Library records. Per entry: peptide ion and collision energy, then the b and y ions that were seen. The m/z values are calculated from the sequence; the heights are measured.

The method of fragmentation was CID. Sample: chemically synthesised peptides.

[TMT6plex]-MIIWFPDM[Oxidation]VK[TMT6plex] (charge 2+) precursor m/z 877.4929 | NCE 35
| 361.211 | 200 | b1
| 376.276 | 689 | y1
| 417.733 | 20 | y5^2+
| 474.295 | 400 | b2
| 475.344 | 190 | y2
| 491.267 | 100 | y6^2+
| 584.307 | 70 | y7^2+
| 587.379 | 529 | b3
| 622.380 | 270 | y3
| 640.849 | 50 | y8^2+
| 697.391 | 40 | y9^2+
| 737.406 | 70 | y4
| 773.458 | 679 | b4
| 834.459 | 999 | y5
| 920.527 | 629 | b5
| 981.528 | 240 | y6
| 1017.579 | 60 | b6
| 1132.606 | 400 | b7
| 1167.607 | 300 | y7
| 1279.642 | 90 | b8
| 1280.691 | 220 | y8
| 1378.710 | 310 | b9
| 1393.775 | 90 | y9

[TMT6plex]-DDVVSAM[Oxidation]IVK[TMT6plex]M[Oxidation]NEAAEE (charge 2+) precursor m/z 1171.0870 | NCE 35
| 345.197 | 111 | b1
| 460.224 | 444 | b2
| 559.292 | 222 | b3
| 658.361 | 444 | b4
| 745.393 | 222 | b5
| 766.942 | 111 | b10^2+
| 798.894 | 111 | y12^2+
| 816.430 | 222 | b6
| 897.481 | 222 | b12^2+
| 962.002 | 333 | b13^2+
| 963.465 | 222 | b7
| 997.521 | 222 | b14^2+
| 1033.039 | 666 | b15^2+
| 1076.550 | 222 | b8
| 1097.560 | 999 | b16^2+
| 1265.625 | 222 | y9
| 1532.876 | 111 | b10
| 1683.813 | 222 | y13

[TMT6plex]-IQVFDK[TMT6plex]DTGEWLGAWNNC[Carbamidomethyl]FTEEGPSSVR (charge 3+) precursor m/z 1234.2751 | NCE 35
| 343.254 | 20 | b1
| 361.219 | 30 | y3
| 430.709 | 50 | y8^2+
| 471.313 | 70 | b2
| 545.304 | 80 | y5
| 554.767 | 10 | y10^2+
| 570.381 | 100 | b3
| 595.371 | 50 | b6^2+
| 602.326 | 490 | y6
| 634.782 | 20 | y11^2+
| 652.884 | 999 | b7^2+
| 703.408 | 40 | b8^2+
| 717.450 | 90 | b4
| 731.368 | 260 | y7
| 731.919 | 170 | b9^2+
| 748.825 | 40 | y13^2+
| 796.440 | 500 | b10^2+
| 832.477 | 709 | b5
| 841.865 | 80 | y14^2+
| 860.411 | 160 | y8
| 877.384 | 60 | y15^2+
| 889.480 | 699 | b11^2+
| 946.022 | 859 | b12^2+
| 961.458 | 340 | y9
| 962.436 | 180 | y17^2+
| 974.533 | 529 | b13^2+
| 1010.051 | 430 | b14^2+
| 1055.476 | 110 | y18^2+
| 1103.091 | 350 | b15^2+
| 1108.527 | 260 | y10
| 1119.997 | 110 | y19^2+
| 1148.508 | 50 | y20^2+
| 1160.112 | 480 | b16^2+
| 1189.734 | 70 | b6
| 1199.032 | 300 | y21^2+
| 1217.134 | 170 | b17^2+
| 1256.545 | 10 | y22^2+
| 1268.558 | 160 | y11
| 1297.149 | 40 | b18^2+
| 1304.761 | 220 | b7
| 1370.683 | 270 | b19^2+
| 1382.600 | 180 | y12
| 1405.809 | 50 | b8
| 1421.207 | 150 | b20^2+
| 1435.174 | 519 | y23^2+
| 1485.729 | 290 | b21^2+
| 1492.688 | 110 | y24^2+
| 1496.643 | 470 | y13
| 1550.250 | 340 | b22^2+
| 1591.873 | 160 | b10
| 1615.756 | 90 | y26^2+
| 1670.803 | 40 | b25^2+
| 1679.785 | 170 | y27^2+
| 1682.723 | 300 | y14
| 1714.319 | 40 | b26^2+
| 1763.853 | 380 | b27^2+
| 1810.781 | 350 | y16
| 1891.037 | 170 | b12
| 1923.865 | 70 | y17
| 1948.058 | 50 | b13

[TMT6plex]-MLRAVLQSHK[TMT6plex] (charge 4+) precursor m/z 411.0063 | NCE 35
| 188.642 | 20 | y1^2+
| 243.480 | 10 | y4^3+
| 257.171 | 320 | y2^2+
| 300.687 | 140 | y3^2+
| 314.197 | 20 | y6^3+
| 315.702 | 140 | b3^2+
| 337.876 | 50 | y7^3+
| 351.220 | 30 | b4^2+
| 361.211 | 110 | b1
| 364.716 | 80 | y4^2+
| 376.276 | 999 | y1
| 389.910 | 60 | y8^3+
| 400.754 | 220 | b5^2+
| 421.258 | 70 | y5^2+
| 422.583 | 210 | b9^3+
| 427.605 | 20 | y9^3+
| 457.296 | 470 | b6^2+
| 470.793 | 70 | y6^2+
| 474.295 | 80 | b2
| 506.311 | 130 | y7^2+
| 513.335 | 240 | y2
| 521.326 | 939 | b7^2+
| 564.842 | 789 | b8^2+
| 600.367 | 90 | y3
| 633.371 | 20 | b9^2+
| 913.585 | 20 | b6

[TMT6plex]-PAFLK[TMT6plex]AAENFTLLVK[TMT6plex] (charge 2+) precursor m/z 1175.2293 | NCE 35
| 376.276 | 470 | y1
| 398.260 | 110 | b2
| 475.344 | 350 | y2
| 545.328 | 290 | b3
| 579.376 | 60 | b7^2+
| 588.428 | 450 | y3
| 632.379 | 10 | y9^2+
| 643.897 | 100 | b8^2+
| 658.413 | 190 | b4
| 667.898 | 10 | y10^2+
| 700.919 | 190 | b9^2+
| 701.512 | 320 | y4
| 774.453 | 140 | b10^2+
| 802.560 | 390 | y5
| 824.977 | 539 | b11^2+
| 846.527 | 110 | y11^2+
| 881.519 | 619 | b12^2+
| 903.069 | 210 | y12^2+
| 938.061 | 999 | b13^2+
| 949.628 | 280 | y6
| 976.603 | 250 | y13^2+
| 987.595 | 460 | b14^2+
| 1012.121 | 40 | y14^2+
| 1015.670 | 769 | b5
| 1063.671 | 549 | y7
| 1086.708 | 669 | b6
| 1157.745 | 859 | b7
| 1192.714 | 210 | y8
| 1263.751 | 380 | y9
| 1286.787 | 430 | b8
| 1334.788 | 689 | y10
| 1400.830 | 220 | b9
| 1547.899 | 230 | b10
| 1648.946 | 220 | b11
| 1692.046 | 250 | y11
| 1762.030 | 310 | b12
| 1805.130 | 140 | y12
| 1875.114 | 360 | b13
| 1952.198 | 110 | y13
| 1974.183 | 410 | b14

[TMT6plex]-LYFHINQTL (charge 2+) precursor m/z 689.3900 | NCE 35
| 343.254 | 80 | b1
| 361.208 | 30 | y3
| 395.726 | 290 | b4^2+
| 452.268 | 150 | b5^2+
| 475.251 | 70 | y4
| 506.318 | 90 | b2
| 509.290 | 569 | b6^2+
| 518.267 | 280 | y8^2+
| 573.319 | 999 | b7^2+
| 588.335 | 60 | y5
| 623.843 | 450 | b8^2+
| 653.386 | 270 | b3
| 725.394 | 90 | y6
| 790.445 | 589 | b4
| 872.462 | 40 | y7
| 903.529 | 759 | b5
| 1017.572 | 230 | b6
| 1035.526 | 30 | y8
| 1145.630 | 10 | b7

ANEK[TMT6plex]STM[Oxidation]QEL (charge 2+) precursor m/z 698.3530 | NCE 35
| 315.130 | 20 | b3
| 389.203 | 50 | y3
| 504.255 | 20 | b7^2+
| 536.238 | 110 | y4
| 541.292 | 40 | y7^2+
| 568.284 | 220 | b8^2+
| 605.813 | 120 | y8^2+
| 632.806 | 999 | b9^2+
| 637.286 | 50 | y5
| 662.834 | 50 | y9^2+
| 672.388 | 290 | b4
| 724.318 | 80 | y6
| 759.420 | 80 | b5
| 860.468 | 140 | b6
| 1007.503 | 230 | b7
| 1081.576 | 40 | y7
| 1135.562 | 50 | b8

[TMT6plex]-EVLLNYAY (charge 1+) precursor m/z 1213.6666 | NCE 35
| 359.213 | 60 | b1
| 458.281 | 190 | b2
| 571.365 | 330 | b3
| 684.449 | 400 | b4
| 798.492 | 619 | b5
| 961.556 | 939 | b6
| 1032.593 | 999 | b7

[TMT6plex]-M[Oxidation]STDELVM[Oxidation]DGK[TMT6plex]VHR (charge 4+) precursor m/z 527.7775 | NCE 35
| 175.119 | 100 | y1
| 275.847 | 30 | y5^3+
| 312.178 | 50 | y2
| 314.189 | 10 | y6^3+
| 363.201 | 80 | y7^3+
| 377.206 | 60 | b1
| 384.756 | 30 | y4^2+
| 396.224 | 220 | y8^3+
| 411.246 | 40 | y3
| 413.266 | 260 | y5^2+
| 433.918 | 200 | y9^3+
| 464.238 | 80 | b2
| 470.780 | 410 | y6^2+
| 476.933 | 100 | y10^3+
| 515.275 | 100 | y11^3+
| 544.298 | 999 | y7^2+
| 548.957 | 20 | y12^3+
| 565.285 | 100 | b3
| 577.968 | 20 | y13^3+
| 593.832 | 549 | y8^2+
| 645.330 | 200 | b13^3+
| 650.374 | 440 | y9^2+
| 680.312 | 150 | b4
| 714.895 | 150 | y10^2+
| 768.504 | 10 | y4
| 772.409 | 160 | y11^2+
| 809.355 | 320 | b5
| 825.526 | 20 | y5
| 849.428 | 10 | b11^2+
| 898.962 | 60 | b12^2+
| 922.439 | 180 | b6
| 1021.507 | 30 | b7

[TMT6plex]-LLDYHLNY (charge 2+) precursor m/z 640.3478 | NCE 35
| 296.124 | 40 | y2
| 343.254 | 10 | b1
| 409.208 | 50 | y3
| 412.682 | 20 | y6^2+
| 436.247 | 529 | b5^2+
| 456.338 | 10 | b2
| 492.789 | 210 | b6^2+
| 546.267 | 30 | y4
| 549.811 | 999 | b7^2+
| 571.365 | 450 | b3
| 709.330 | 210 | y5
| 734.429 | 140 | b4
| 871.488 | 120 | b5
| 937.441 | 10 | y7
| 984.572 | 110 | b6

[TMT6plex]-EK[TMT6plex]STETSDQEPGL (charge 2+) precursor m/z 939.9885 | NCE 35
| 286.176 | 20 | y3
| 415.219 | 10 | y4
| 543.277 | 10 | y5
| 567.824 | 10 | b6^2+
| 611.340 | 10 | b7^2+
| 668.853 | 390 | b8^2+
| 716.471 | 20 | b2
| 732.883 | 170 | b9^2+
| 797.404 | 999 | b10^2+
| 803.503 | 100 | b3
| 846.384 | 110 | y8
| 874.441 | 100 | b12^2+
| 904.550 | 30 | b4
| 1033.593 | 40 | b5
| 1134.641 | 10 | b6
| 1221.673 | 20 | b7
| 1336.700 | 100 | b8
| 1464.758 | 20 | b9
| 1593.801 | 100 | b10

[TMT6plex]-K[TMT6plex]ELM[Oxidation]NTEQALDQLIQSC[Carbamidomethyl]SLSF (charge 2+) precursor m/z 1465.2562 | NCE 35
| 587.428 | 172 | b1
| 700.297 | 34 | y6
| 716.471 | 241 | b2
| 816.955 | 103 | b10^2+
| 828.356 | 172 | y7
| 829.555 | 207 | b3
| 874.469 | 723 | b11^2+
| 938.498 | 689 | b12^2+
| 941.440 | 138 | y8
| 976.590 | 138 | b4
| 995.040 | 861 | b13^2+
| 1051.582 | 758 | b14^2+
| 1054.524 | 69 | y9
| 1090.633 | 207 | b5
| 1115.611 | 482 | b15^2+
| 1159.127 | 207 | b16^2+
| 1182.582 | 172 | y10
| 1191.681 | 172 | b6
| 1239.143 | 34 | b17^2+
| 1282.659 | 241 | b18^2+
| 1320.723 | 551 | b7
| 1339.201 | 448 | b19^2+
| 1382.717 | 482 | b20^2+
| 1410.693 | 103 | y12
| 1448.782 | 138 | b8
| 1519.819 | 379 | b9
| 1632.903 | 586 | b10
| 1747.930 | 999 | b11
| 1875.989 | 310 | b12
| 1989.073 | 413 | b13